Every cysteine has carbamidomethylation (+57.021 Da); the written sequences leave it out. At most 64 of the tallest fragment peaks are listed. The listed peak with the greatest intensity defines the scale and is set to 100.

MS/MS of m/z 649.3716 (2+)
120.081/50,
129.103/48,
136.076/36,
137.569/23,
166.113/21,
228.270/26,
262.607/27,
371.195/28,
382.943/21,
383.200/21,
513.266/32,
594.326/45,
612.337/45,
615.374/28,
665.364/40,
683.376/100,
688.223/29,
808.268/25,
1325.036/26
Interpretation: DPKLGTALAAELV
Certainty: tentative
Alternatives: none
Measured neutral mass: 1296.729 Da
Marked peaks:
594.33	b6-H2O
612.34	b6
615.37	y6
665.36	b7-H2O
683.38	b7

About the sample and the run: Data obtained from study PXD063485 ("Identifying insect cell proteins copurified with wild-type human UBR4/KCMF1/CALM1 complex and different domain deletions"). Origin (species): Trichoplusia ni. Recorded for this sample: strain: High Five cells; material: purified recombinant human UBR4/KCMF1/CALM1 complex with copurified insect proteins; extract: HisTrap affinity and size-exclusion purification. Proteolytic enzyme: Asp-N. Fragment spectra were generated by HCD and measured on Orbitrap Exploris 480.